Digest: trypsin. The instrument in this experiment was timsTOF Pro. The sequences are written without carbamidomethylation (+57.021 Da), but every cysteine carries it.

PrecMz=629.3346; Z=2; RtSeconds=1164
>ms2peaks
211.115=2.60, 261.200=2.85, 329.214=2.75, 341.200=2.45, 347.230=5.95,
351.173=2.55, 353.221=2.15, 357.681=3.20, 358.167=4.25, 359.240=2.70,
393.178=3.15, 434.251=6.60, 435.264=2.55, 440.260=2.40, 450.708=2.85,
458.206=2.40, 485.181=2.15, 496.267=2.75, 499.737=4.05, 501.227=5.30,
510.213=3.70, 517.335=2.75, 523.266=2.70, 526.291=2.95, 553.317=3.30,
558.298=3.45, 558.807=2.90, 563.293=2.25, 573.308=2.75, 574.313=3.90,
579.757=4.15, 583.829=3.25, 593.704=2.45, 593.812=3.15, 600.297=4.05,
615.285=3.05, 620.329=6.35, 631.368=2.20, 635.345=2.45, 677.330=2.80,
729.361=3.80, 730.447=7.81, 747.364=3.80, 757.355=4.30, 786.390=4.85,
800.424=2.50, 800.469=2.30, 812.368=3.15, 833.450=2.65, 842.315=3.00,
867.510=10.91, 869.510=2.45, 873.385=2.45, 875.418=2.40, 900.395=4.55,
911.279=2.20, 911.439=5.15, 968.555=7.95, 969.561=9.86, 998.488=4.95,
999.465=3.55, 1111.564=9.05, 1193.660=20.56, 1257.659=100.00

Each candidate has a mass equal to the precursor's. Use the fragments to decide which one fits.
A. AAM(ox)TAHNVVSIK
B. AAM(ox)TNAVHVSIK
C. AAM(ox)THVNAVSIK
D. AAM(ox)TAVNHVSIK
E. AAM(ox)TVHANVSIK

It is C, AAM(ox)THVNAVSIK. b and y ions matched in the spectrum: 11 for A, 11 for B, 14 for C, 11 for D and 12 for E.

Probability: 0.99
Assignments: 1257.659 prec+ | 867.510 y_8+ | 1111.564 b_11+ | 968.555 y_9+ | 730.447 y_7+ | 434.251 y_8++ | 620.329 prec-H2O++ | 347.230 y_3+ | 911.439 b_9+ | 998.488 b_10+ | 499.737 b_10++ | 510.213 b_5-H2O+ | 558.298 y_10++ | 593.812 y_11++ | 812.368 b_8+ | 329.214 y_3-H2O+ | 517.335 y_5+ | 563.293 b_6-CH4SO+ | 631.368 y_6+